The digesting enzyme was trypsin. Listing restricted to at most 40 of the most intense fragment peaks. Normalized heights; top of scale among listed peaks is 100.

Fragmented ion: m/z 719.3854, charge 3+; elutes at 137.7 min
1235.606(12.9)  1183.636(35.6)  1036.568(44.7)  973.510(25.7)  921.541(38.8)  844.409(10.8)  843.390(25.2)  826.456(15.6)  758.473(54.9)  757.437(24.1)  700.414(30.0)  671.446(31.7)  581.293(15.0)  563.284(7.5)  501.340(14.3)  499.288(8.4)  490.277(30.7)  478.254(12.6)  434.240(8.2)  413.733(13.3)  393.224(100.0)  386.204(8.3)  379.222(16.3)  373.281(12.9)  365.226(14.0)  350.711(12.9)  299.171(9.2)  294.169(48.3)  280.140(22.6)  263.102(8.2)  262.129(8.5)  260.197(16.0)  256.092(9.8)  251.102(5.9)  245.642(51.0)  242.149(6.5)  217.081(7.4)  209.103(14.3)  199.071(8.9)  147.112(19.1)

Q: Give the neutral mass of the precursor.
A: 2155.134 Da, calculated as (m/z − 1.00728) × 3.

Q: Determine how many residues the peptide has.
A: A total of 20 residues.

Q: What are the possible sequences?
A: HAALPPLGSEFDYSGLQIIK
Confidence: 99%

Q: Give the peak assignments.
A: 147.112 is y1, 260.197 is y2, 373.281 is y3, 501.340 is y4, 671.446 is y6, 758.473 is y7, 921.541 is y8, 1036.568 is y9, 1183.636 is y10, 209.103 is b2, 280.140 is b3, 393.224 is b4, 490.277 is b5, 245.642 is b5++, 294.169 is b6++, 700.414 is b7, 350.711 is b7++, 757.437 is b8, 379.222 is b8++, 973.510 is b10, 1235.606 is b12, 262.129 is b3-H2O, 826.456 is b9-H2O, 413.733 is b9-H2O++, 478.254 is b10-H2O++, 199.071 is SE-H2O internal, 217.081 is SE internal, 242.149 is LQ internal, 251.102 is YS internal, 263.102 is FD internal, 299.171 is GLQ internal, 386.204 is SGLQ internal, 581.293 is PPLGSE internal